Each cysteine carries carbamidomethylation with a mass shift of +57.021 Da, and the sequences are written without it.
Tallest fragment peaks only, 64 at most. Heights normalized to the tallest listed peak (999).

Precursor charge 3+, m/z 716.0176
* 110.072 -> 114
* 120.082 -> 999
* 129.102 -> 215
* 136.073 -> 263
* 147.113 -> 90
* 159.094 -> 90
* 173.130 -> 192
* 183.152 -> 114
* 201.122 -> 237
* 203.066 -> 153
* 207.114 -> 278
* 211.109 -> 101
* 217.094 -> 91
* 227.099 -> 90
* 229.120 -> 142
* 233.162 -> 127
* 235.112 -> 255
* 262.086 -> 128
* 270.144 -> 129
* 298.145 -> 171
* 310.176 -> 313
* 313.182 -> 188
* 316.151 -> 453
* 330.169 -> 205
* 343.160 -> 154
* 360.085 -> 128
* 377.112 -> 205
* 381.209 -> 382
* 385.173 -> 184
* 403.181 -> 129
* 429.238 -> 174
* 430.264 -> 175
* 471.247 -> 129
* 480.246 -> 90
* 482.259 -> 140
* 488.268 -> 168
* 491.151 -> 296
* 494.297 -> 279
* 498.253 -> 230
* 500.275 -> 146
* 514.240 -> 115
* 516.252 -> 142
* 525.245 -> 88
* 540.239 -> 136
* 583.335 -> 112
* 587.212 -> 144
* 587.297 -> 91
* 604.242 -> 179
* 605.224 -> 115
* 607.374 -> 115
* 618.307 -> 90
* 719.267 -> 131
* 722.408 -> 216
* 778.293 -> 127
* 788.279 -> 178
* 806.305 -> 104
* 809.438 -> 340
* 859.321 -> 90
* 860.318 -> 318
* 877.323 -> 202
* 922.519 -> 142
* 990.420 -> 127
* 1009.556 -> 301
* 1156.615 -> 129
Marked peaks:
m/z 120.082: immonium F
m/z 129.102: y1-H2O
m/z 136.073: immonium Y
m/z 147.113: y1
m/z 173.130: internal SL-CO
m/z 201.122: internal SL
m/z 203.066: internal DS
m/z 229.120: internal LD
m/z 262.086: b2
m/z 310.176: y2
m/z 316.151: internal LDS
m/z 343.160: internal DNL
m/z 360.085: b3-NH3
m/z 377.112: b3
m/z 381.209: y3
m/z 403.181: internal SLSD
m/z 491.151: b4
m/z 494.297: y4
m/z 540.239: b5-CH4SO
m/z 587.212: b5-NH3
m/z 604.242: b5
m/z 607.374: y5
m/z 719.267: b6
m/z 722.408: y6
m/z 788.279: b7-H2O
m/z 806.305: b7
m/z 809.438: y7
m/z 859.321: b8-H2O
m/z 860.318: b8-NH3
m/z 877.323: b8
m/z 922.519: y8
m/z 990.420: b9
m/z 1009.556: y9
m/z 1156.615: y10
Ranking:
* NM[Oxidation]DNLDSALFSLSDLLAYK, confident
Elemental formula: C94H148N22O33S
Monoisotopic mass: 2145.0300 Da
Intensity explained: 64%
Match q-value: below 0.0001
Neutral mass: 2145.031 Da

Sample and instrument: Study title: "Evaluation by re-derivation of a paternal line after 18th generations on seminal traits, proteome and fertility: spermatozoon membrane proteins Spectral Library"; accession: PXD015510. The sample analysed here came from Oryctolagus cuniculus cuniculus. Conditions of this sample: strain: paternal line R; material: spermatozoa. Proteins were subjected to digestion with trypsin. Instrument = TripleTOF 5600.